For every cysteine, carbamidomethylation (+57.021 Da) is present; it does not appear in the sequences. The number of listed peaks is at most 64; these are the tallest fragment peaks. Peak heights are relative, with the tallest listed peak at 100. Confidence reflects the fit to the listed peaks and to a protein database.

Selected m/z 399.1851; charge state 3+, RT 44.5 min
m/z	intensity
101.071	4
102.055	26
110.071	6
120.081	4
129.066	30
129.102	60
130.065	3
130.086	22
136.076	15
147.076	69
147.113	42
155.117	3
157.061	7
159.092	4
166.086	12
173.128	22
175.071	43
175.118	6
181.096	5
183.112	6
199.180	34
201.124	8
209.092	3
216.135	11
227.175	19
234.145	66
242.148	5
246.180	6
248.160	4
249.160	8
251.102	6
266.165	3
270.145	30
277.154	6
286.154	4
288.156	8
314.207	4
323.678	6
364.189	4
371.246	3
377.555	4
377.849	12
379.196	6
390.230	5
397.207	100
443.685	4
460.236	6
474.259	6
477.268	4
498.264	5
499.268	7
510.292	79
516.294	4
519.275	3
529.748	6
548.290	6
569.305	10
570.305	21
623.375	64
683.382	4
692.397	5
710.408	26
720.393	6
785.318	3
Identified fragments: [(147.113, "y1"), (246.180, "y2"), (266.165, "y4++"), (323.678, "y5++"), (460.236, "y7++"), (129.102, "y1-H2O"), (130.086, "y1-NH3"), (377.849, "prec-CH4SO+++"), (102.055, "imm. E"), (159.092, "imm. W")]
Call: M(ox)ESWDREVK
ID confidence: 0.90
Modified residues: oxidation on M1; Matched intensity: 18%; Backbone bonds with an ion: 5 of 8; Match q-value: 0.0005; Measured neutral mass: 1194.533 Da; Order not fixed by the main ion series: M1-E2, S3-W4, R6-E7
Another precursor seems to contribute: SSLIYSK, 2+, precursor 399.22. Ions: b2 175.071, y2 234.145, b3 288.156, y3 397.207, y4 510.292, y5 623.375, y6 710.408

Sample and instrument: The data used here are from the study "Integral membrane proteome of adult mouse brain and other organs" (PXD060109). Origin (species): Mus musculus. Recorded for this sample: genotype: wild type; material: kidney; extract: integral membrane fraction (carbonate-extracted); time: adult. Proteolytic enzyme: trypsin.